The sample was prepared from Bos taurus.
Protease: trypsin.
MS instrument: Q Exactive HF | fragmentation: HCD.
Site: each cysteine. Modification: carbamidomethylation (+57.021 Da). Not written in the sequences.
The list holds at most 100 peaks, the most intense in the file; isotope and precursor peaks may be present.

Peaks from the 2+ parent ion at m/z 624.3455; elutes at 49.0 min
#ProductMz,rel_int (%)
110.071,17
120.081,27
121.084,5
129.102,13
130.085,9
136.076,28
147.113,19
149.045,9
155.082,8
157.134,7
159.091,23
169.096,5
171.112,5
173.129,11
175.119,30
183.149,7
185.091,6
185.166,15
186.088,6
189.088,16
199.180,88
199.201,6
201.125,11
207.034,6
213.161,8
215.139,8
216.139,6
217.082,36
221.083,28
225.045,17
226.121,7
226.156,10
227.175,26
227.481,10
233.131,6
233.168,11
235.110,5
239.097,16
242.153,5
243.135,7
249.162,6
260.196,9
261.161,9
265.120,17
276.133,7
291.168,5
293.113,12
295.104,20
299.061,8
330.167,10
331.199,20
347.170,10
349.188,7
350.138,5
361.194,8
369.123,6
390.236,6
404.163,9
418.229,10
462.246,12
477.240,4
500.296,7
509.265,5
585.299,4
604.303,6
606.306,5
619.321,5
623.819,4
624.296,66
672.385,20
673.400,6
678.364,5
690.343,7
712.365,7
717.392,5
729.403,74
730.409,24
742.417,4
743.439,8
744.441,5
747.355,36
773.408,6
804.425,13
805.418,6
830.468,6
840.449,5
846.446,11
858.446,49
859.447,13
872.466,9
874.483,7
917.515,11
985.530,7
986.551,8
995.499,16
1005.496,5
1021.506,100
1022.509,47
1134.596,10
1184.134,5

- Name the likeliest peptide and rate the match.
  LIYEGPLTWR (99%)

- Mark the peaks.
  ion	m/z
imm. Y	136.076
imm. W	159.091
y1	175.119
a2	199.180
b2	227.175
internal YEG	350.138
y2	361.194
b3	390.236
y3	462.246
y5	672.385
y6	729.403
y6+i	730.409
y7	858.446
y7+i	859.447
y8	1021.506
y8+i	1022.509
y9	1134.596

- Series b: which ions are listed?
  b2 and b3.

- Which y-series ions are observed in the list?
  y1, y2, y3, y5, y6, y7, y8 and y9.

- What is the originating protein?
  Rho guanine nucleotide exchange factor 1 (ARHGEF1, A0AAA9TE39), residues 776 to 785.